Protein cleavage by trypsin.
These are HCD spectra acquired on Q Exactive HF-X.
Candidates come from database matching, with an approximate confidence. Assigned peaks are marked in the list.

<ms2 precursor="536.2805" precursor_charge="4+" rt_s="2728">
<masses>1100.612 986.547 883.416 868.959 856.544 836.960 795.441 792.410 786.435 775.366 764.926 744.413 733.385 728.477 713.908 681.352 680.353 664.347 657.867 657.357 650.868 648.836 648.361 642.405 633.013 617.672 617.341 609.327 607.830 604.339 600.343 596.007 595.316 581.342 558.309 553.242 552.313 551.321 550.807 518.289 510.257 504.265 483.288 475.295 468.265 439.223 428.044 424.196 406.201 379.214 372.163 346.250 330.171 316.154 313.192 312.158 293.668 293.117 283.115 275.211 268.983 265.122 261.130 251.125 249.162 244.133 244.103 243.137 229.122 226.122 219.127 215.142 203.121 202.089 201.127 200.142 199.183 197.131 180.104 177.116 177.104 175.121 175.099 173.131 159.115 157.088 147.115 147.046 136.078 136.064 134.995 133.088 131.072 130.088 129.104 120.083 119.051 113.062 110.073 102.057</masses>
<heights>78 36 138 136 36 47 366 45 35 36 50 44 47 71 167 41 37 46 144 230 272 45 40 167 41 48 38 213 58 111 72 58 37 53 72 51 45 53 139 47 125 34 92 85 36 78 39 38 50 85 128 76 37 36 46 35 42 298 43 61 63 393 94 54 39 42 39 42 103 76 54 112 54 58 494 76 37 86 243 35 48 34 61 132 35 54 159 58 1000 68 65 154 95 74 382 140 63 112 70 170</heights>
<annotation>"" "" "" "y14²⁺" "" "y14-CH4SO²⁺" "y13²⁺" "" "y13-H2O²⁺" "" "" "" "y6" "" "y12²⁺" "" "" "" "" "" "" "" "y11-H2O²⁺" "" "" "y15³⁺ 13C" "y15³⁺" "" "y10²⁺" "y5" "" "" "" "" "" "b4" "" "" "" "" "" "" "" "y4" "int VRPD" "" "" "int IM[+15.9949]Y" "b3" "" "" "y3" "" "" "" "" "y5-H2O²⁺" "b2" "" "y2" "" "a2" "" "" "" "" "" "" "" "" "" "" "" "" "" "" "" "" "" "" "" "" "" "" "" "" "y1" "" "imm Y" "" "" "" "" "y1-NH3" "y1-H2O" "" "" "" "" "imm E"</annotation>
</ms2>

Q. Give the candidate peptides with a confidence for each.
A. YEIM[+15.9949]YIVRPDIEEEAKK (90%)

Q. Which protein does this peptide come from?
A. Small ribosomal subunit protein bS6 (rpsF, A0A1D2L7S2, Brochothrix thermosphacta), residues 4 to 20.

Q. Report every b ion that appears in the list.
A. b2, b3 and b4.

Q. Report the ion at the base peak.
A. m/z 136.078, ion imm Y, the immonium ion of tyrosine.